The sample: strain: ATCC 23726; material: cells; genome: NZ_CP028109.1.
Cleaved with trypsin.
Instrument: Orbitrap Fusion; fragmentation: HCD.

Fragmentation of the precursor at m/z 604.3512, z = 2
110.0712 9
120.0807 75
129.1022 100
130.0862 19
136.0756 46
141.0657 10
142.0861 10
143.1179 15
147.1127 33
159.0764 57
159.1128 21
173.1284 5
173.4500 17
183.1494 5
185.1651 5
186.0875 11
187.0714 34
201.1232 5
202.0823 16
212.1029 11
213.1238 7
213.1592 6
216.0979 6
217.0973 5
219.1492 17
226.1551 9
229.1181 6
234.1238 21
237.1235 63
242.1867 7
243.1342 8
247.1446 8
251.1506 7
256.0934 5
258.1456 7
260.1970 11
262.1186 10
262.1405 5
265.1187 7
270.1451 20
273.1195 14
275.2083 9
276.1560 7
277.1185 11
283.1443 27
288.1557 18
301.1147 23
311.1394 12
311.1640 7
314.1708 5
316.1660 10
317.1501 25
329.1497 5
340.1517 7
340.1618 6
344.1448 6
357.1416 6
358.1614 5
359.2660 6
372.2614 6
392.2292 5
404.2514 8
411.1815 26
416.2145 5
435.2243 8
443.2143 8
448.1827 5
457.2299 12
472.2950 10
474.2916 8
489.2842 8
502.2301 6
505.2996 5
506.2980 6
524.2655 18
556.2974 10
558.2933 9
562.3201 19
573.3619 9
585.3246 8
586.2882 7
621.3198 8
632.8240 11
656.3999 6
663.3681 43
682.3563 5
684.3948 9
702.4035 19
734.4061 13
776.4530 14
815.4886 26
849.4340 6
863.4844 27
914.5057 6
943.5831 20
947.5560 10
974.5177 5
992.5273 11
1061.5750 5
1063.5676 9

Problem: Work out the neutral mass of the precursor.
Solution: 1206.688 Da, obtained as 2 × (m/z − 1.00728).

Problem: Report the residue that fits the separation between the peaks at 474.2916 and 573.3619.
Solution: Observed difference: 99.0703. Matching residue: valine (V). Residue mass: 99.0684.

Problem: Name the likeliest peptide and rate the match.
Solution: TYKLEVDVIK
Certainty: near certain
Not ruled out: n/a

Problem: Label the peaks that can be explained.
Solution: 129.1022 y1-H2O | 130.0862 y1-NH3 | 136.0756 imm(Y) | 147.1127 y1 | 237.1235 a2 | 242.1867 y2-H2O | 260.1970 y2 | 265.1187 b2 | 314.1708 internal-VDV | 344.1448 internal-EVD | 359.2660 y3 | 416.2145 b7-H2O^2 | 443.2143 internal-EVDV | 457.2299 internal-LEVD | 472.2950 y8^2 | 474.2916 y4 | 506.2980 b4 | 573.3619 y5 | 684.3948 y6-H2O | 702.4035 y6 | 734.4061 b6 | 815.4886 y7 | 849.4340 b7 | 943.5831 y8

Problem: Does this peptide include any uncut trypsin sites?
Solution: Uncut after K3; total 1.